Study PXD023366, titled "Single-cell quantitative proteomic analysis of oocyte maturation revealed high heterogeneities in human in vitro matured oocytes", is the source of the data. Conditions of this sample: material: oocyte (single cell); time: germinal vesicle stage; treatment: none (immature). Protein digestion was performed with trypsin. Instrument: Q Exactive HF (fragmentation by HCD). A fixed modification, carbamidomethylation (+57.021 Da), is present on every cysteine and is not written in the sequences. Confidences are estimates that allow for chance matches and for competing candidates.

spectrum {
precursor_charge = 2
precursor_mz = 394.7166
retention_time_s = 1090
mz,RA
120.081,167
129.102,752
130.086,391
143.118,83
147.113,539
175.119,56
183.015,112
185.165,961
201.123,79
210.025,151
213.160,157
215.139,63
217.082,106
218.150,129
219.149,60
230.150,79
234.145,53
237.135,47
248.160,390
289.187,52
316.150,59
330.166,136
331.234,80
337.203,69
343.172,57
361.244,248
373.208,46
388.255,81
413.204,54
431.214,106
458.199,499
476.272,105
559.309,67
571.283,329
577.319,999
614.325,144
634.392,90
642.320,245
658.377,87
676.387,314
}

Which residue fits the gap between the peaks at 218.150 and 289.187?
Gap of 71.037 observed, consistent with residue mass 71.037 for alanine (A).

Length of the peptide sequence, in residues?
7 residues.

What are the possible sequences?
- KQNEAAK (85%)

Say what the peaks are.
y1-H2O: 129.102
y1-NH3: 130.086
y1: 147.113
y2-NH3: 201.123
y2: 218.150
y3: 289.187
b5: 571.283
a6: 614.325
b6: 642.320

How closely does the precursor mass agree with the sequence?
Error in ppm: -0.2 (calculated m/z 394.7167).

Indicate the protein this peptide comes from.
Nucleolar and coiled-body phosphoprotein 1 (NOLC1, Q14978), residues 587 to 593.

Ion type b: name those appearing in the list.
b5 and b6.

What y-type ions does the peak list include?
y1, y2 and y3.